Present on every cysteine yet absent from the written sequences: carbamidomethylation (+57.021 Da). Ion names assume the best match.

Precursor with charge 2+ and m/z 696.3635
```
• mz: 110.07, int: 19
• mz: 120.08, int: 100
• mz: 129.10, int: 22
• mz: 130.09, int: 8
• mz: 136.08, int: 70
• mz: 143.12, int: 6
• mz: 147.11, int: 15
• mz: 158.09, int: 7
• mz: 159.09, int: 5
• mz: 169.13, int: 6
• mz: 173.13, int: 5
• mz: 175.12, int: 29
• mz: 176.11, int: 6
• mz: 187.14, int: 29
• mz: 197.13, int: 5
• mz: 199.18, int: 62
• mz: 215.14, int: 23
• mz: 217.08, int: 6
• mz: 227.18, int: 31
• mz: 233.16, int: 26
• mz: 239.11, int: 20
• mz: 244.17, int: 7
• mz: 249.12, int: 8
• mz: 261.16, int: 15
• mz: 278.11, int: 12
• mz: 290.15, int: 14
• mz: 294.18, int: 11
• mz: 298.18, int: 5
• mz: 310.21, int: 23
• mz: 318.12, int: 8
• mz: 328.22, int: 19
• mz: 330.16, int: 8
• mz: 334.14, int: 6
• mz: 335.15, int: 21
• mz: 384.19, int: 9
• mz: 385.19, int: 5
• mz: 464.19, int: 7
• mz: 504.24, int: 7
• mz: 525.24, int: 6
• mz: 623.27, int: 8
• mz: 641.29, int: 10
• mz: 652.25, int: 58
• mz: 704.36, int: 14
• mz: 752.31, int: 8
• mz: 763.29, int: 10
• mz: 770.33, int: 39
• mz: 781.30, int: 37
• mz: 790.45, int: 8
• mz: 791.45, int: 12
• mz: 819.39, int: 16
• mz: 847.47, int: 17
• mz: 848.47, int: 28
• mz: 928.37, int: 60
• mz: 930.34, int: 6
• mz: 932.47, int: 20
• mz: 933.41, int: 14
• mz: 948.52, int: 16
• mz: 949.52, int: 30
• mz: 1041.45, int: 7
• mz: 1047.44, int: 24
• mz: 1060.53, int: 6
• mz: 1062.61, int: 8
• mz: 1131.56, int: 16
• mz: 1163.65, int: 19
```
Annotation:
| m/z | ion |
|---|---|
| 175.12 | y1 |
| 290.15 | y2 |
| 504.24 | y4 |
| 704.36 | y6 |
| 819.39 | y7 |
| 932.47 | y8 |
| 1060.53 | y9 |
| 1131.56 | y10 |
| 261.16 | b2 |
| 158.09 | y1-NH3 |
| 233.16 | a2 |
| 120.08 | immonium F |
Likeliest peptide: IFAQLDSIVDDR 99%
Calculated monoisotopic mass: 1390.7092 Da; Explained intensity: 23%; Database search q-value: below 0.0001; From protein: Lambda-crystallin (CRYL1, P14755); Position in protein: 105-116; Species: Oryctolagus cuniculus; Observed mass: 1390.712 Da; Order not fixed by the main ion series: I1-F2, S7-I8, V9-D10

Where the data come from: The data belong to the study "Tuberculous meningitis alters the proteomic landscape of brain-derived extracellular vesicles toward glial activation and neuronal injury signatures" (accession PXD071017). The specimen is from Oryctolagus cuniculus. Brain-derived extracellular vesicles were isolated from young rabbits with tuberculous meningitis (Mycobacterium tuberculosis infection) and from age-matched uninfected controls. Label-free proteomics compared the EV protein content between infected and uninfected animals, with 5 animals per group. The proteins were cleaved with trypsin. Spectra from Orbitrap Exploris 240.